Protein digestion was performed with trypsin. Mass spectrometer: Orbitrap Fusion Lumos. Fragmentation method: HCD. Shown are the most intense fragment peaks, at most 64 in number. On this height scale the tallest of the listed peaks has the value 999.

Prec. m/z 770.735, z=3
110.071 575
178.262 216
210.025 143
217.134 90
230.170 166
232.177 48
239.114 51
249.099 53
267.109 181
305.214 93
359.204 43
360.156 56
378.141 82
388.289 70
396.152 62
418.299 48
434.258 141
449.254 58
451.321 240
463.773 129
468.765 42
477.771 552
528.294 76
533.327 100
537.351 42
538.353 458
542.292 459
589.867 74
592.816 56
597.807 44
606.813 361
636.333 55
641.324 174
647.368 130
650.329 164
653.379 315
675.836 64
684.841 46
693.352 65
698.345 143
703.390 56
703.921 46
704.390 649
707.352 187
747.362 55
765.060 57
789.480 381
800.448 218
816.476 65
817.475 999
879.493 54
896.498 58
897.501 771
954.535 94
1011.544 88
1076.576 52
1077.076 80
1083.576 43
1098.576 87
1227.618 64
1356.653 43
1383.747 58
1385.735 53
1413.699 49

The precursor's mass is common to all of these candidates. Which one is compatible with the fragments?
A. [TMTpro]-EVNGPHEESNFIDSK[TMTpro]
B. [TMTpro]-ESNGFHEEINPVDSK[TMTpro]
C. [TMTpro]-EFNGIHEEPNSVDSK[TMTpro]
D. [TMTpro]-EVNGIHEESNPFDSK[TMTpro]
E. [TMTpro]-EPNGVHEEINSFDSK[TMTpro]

Candidate D.

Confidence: 99%
Peak assignments:
  451.32 y1 +K[TMTpro]
  538.35 y2 +S
  653.38 y3 +D
  800.45 y4 +F
  897.50 y5 +P
  449.25 y5++
  1011.54 y6 +N
  1098.58 y7 +S
  1227.62 y8 +E
  1356.65 y9 +E
  747.36 y10++ +H
  434.26 b1 +[TMTpro]-E
  533.33 b2 +V
  647.37 b3 +N
  704.39 b4 +G
  817.48 b5 +I
  954.54 b6 +H
  477.77 b6++
  1083.58 b7 +E
  542.29 b7++
  606.81 b8++ +E
  650.33 b9++ +S
  1413.70 b10 +N
  707.35 b10++
  879.49 y5-H2O
  468.77 b6-H2O++
  597.81 b8-H2O++
  641.32 b9-H2O++
  698.35 b10-H2O++
  789.48 a5
  765.06 parent-NH3+++
  239.11 internal HE-CO
  249.10 internal HE-H2O
  267.11 internal HE
  360.16 internal PFD
  378.14 internal HEE-H2O
  396.15 internal HEE
  110.07 imm(H)
  305.21 tag ion